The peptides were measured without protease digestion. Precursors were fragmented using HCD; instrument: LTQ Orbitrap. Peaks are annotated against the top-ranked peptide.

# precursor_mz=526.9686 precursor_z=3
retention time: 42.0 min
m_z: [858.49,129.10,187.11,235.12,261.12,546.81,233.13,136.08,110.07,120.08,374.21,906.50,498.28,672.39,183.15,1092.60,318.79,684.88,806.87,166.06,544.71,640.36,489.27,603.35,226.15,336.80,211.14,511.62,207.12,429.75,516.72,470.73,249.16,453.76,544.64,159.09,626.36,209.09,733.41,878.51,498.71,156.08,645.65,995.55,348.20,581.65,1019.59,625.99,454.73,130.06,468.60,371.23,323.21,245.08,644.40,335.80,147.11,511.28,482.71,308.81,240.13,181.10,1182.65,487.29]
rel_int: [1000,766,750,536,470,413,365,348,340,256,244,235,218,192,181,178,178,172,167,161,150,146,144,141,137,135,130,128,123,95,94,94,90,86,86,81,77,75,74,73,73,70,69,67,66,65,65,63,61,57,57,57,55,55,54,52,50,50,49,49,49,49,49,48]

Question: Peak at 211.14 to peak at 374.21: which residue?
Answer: Difference 163.07, in line with tyrosine (Y) (residue mass 163.06).

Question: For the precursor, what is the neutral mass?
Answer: With 1.00728 as the proton mass, (m/z − 1.00728) × 3 = 1577.884 Da.

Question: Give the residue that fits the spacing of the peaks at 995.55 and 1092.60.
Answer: With a residue mass of 97.05, proline (P) matches the gap of 97.05.

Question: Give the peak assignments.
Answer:
- Imm-H, 110.07
- Imm-Y, 136.08
- a2, 183.15
- y2, 187.11
- int(PH-CO), 207.12
- b2, 211.14
- int(PY-CO), 233.13
- int(PH), 235.12
- int(PY), 261.12
- int(LPH), 348.20
- b3, 374.21
- y8²⁺, 429.75
- b4, 487.29
- y13³⁺, 489.27
- y9²⁺, 498.28
- y10²⁺, 546.81
- y11²⁺, 603.35
- int(PARPLH), 672.39
- y12²⁺, 684.88
- y13²⁺, 733.41
- y8, 858.49
- y9, 995.55
- y10, 1092.60

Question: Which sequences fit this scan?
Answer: LPYLPHPARPLHPA
Match confidence: 95%